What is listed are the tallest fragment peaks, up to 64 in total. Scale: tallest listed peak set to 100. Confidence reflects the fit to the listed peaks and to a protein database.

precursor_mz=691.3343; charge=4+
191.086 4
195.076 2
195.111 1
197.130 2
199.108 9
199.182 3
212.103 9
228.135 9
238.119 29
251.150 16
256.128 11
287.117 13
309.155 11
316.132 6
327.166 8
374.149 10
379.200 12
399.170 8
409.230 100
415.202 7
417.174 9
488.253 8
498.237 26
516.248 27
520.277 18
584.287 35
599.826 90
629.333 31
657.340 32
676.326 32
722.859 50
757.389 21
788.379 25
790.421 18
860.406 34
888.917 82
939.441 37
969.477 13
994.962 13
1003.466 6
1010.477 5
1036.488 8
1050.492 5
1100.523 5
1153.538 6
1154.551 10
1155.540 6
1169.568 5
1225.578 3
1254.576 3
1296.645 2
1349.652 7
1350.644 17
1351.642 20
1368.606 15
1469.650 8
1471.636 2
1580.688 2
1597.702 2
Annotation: [(409.230, "y3+"), (599.826, "y11++"), (657.340, "y12++"), (722.859, "y13++"), (788.379, "y14++"), (860.406, "y16++"), (888.917, "y17++"), (939.441, "y18++"), (1003.466, "y19++"), (199.108, "b2+"), (516.248, "b5+"), (629.333, "b6+"), (757.389, "b7+"), (1296.645, "y12-NH3+"), (994.962, "y19-NH3++"), (399.170, "b4-H2O+"), (498.237, "b5-H2O+"), (969.477, "b9-NH3+"), (1169.568, "b12-H2O+"), (488.253, "a5+"), (212.103, "internal GPG"), (309.155, "internal GPGP"), (316.132, "internal PMS"), (415.202, "internal PMSV")]
Shortlist:
  TPMSVLQQTGGSMMDGPGPRIPDHPR, probability 99%
Modified residues: none; Backbone bonds with an ion: 12 of 25; Protein: Serine/arginine repetitive matrix protein 2 (Srrm2, Q8BTI8); Position in protein: 2096-2121; Organism: Mus musculus; Stretches of unproven order: T1-P2, M3-V5, G11-S12, G16-D23, H24-R26

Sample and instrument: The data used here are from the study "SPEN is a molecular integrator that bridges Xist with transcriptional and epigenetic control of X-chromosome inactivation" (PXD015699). Origin (species): Mus musculus. Proteolysis: trypsin. The instrument was Q Exactive HF-X, and the fragmentation method was HCD.